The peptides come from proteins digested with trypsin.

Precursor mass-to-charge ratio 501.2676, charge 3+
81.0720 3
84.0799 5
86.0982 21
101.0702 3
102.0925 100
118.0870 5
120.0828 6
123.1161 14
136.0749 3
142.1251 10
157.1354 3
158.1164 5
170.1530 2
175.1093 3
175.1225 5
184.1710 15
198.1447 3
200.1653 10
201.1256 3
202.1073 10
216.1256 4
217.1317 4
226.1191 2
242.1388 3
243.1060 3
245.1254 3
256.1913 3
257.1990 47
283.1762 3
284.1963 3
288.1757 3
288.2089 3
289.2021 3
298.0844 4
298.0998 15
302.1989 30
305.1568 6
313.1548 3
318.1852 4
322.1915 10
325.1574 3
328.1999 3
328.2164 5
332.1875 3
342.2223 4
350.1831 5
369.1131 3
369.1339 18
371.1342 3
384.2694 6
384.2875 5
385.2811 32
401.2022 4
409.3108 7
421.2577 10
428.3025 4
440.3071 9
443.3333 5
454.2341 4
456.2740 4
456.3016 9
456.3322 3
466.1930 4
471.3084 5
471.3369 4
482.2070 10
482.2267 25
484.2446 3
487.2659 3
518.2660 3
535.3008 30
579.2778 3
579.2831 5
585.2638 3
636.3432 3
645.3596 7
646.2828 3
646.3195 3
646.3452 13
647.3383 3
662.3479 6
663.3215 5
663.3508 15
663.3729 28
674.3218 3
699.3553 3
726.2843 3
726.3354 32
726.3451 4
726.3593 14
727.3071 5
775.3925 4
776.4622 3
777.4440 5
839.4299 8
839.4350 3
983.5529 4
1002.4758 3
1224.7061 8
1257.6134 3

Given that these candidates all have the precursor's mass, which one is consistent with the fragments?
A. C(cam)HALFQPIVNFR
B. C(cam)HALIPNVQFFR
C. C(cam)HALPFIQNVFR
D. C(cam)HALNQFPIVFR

The answer is C.

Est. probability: 99%
Explained peaks: {"86.0982": "imm(L/I)", "101.0702": "imm(Q)", "120.0828": "imm(F)", "175.1225": "y1", "298.0998": "b2", "305.1568": "y2-17", "322.1915": "y2", "332.1875": "y5^2", "369.1339": "b3", "421.2577": "y3", "454.2341": "a4", "471.3084": "int LPFI", "482.2267": "b4", "484.2446": "b8^2", "518.2660": "y4-17", "535.3008": "y4", "579.2778": "b5", "646.3195": "y5-17", "663.3508": "y5", "726.3354": "b6", "776.4622": "y6", "839.4299": "b7"}